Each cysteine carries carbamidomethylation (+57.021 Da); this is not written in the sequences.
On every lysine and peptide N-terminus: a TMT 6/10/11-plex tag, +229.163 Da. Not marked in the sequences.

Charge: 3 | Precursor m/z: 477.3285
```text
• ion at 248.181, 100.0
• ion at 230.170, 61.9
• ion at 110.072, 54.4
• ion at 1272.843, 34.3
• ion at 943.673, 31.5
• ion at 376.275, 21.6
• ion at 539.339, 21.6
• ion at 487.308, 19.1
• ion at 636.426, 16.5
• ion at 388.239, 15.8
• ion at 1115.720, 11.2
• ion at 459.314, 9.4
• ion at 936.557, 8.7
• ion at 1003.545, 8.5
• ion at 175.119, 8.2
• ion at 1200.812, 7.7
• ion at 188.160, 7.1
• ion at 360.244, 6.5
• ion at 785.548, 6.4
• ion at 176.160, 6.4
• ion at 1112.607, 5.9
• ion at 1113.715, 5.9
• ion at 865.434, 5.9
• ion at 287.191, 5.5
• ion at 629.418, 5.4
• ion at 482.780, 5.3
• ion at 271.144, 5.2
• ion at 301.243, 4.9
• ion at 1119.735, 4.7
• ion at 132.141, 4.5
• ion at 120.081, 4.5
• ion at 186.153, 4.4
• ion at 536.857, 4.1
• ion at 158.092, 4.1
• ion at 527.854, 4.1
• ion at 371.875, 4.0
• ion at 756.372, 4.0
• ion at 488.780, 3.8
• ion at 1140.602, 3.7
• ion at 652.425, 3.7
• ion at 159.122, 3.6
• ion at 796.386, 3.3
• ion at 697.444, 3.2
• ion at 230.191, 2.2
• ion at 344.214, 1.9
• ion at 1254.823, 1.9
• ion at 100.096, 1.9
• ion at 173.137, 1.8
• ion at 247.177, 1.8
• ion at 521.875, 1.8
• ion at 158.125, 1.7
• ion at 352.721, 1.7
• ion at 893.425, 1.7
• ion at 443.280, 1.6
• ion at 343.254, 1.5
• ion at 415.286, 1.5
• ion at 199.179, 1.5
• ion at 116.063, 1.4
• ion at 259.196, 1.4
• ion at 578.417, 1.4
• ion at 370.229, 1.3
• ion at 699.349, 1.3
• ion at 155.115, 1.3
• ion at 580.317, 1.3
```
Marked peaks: 376.28 = y1, 943.67 = y4, 521.88 = y5++, 287.19 = b1, 388.24 = b2, 487.31 = b3, 697.44 = b5, 527.85 = b6++, 370.23 = b2-H2O, 259.20 = a1, 360.24 = a2, 459.31 = a3, 230.17 = intact tag
Top hit: GTVPLKK
Conf.: 0.95
Mods: only the fixed ones
Formula: C58[13C]12H123N12[15N]3O15
Error: -0.0 ppm
Share of listed intensity explained: 31%
Bond coverage: 5 of 6
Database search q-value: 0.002
Source protein: Maspardin (SPG21, Q9NZD8)
Species: Homo sapiens
Order not fixed by the main ion series: P4-L5

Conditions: The sample material stems from Homo sapiens. Recorded for this sample: material: secretome (cell culture supernatant). Proteolytic enzyme: trypsin. Instrument of acquisition: Q Exactive.